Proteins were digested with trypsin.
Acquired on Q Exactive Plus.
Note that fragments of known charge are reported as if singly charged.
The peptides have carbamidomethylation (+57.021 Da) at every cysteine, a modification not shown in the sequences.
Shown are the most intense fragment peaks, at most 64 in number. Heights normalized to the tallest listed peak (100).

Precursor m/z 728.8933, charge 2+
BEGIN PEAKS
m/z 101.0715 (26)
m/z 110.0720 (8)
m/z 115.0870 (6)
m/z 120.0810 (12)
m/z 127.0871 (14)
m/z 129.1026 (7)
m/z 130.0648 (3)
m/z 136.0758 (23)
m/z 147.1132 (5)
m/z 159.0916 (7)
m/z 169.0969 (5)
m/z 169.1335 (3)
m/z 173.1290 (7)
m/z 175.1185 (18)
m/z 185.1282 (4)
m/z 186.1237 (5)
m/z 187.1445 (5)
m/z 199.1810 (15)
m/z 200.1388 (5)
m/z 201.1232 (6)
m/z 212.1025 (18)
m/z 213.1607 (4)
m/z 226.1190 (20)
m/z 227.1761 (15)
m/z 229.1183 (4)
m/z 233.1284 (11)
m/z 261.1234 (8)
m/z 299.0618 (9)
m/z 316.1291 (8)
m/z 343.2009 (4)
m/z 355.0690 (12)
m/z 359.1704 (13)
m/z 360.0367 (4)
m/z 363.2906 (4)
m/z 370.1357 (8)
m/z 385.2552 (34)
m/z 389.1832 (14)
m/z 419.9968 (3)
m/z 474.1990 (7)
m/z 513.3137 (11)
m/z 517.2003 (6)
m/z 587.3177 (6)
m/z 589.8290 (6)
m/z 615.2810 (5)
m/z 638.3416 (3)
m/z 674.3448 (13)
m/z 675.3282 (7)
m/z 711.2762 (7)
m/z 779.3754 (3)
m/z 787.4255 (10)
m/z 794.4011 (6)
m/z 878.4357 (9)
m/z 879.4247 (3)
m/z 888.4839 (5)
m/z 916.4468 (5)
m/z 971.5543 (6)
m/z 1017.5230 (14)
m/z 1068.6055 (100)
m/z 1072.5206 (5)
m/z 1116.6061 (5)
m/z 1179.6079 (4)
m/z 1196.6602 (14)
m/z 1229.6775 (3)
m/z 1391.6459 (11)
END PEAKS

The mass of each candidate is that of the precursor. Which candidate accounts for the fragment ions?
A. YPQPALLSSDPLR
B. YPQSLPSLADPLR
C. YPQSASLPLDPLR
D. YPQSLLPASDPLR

A, which is YPQPALLSSDPLR.

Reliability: 99%
Fragment matches:
* 1068.6055 = y10
* 385.2552 = y3
* 101.0715 = Imm-Q
* 136.0758 = Imm-Y
* 226.1190 = int(PQ)
* 175.1185 = y1
* 199.1810 = int(LL-CO)
* 227.1761 = int(LL)
* 389.1832 = b3
* 1196.6602 = y11
* 674.3448 = y6
* 233.1284 = a2
* 787.4255 = y7
* 261.1234 = b2
* 173.1290 = int(LS-CO)
* 589.8290 = y11-H2O++
* 587.3177 = y5
* 971.5543 = y9
* 201.1232 = int(LS)
* 169.0969 = int(PA)
* 1072.5206 = b10
* 185.1282 = int(AL)